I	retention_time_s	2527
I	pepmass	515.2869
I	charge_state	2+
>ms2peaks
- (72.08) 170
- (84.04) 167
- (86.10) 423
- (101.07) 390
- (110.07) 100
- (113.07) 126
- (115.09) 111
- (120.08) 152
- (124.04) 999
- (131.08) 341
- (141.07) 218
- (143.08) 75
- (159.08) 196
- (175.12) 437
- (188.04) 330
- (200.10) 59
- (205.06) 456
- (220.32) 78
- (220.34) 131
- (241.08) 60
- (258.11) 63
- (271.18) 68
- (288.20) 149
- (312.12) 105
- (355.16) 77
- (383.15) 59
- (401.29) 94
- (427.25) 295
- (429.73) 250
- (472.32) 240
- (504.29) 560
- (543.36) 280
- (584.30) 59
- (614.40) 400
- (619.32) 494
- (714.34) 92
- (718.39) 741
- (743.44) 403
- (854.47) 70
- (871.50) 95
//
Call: SAQEAAALLR (firm)
Modifications: none
Elemental formula: C43H76N14O15
Species: Drosophila melanogaster
Order not fixed by the main ion series: S1-A2
Peaks accounted for: immonium E-H2O 84.04, immonium L/I 86.10, immonium Q 101.07, a2 131.08, b2-H2O 141.07, b2 159.08, y1 175.12, y2-NH3 271.18, y2 288.20, y3 401.29, y8-H2O²⁺ 427.25, y4 472.32, y5 543.36, y6 614.40, y7 743.44, y8-NH3 854.47, y8 871.50

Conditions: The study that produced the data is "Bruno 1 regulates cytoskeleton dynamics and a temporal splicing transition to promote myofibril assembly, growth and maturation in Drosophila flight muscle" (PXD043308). The sample was taken from Drosophila melanogaster. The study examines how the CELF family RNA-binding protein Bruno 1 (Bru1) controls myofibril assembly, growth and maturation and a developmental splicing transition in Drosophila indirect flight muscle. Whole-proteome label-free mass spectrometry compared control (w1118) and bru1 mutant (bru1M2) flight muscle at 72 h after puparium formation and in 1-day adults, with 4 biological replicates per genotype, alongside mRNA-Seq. Sample conditions: material: flight muscle. The enzyme used for digestion was trypsin. Mass spectrometer Q Exactive HF, fragmentation HCD.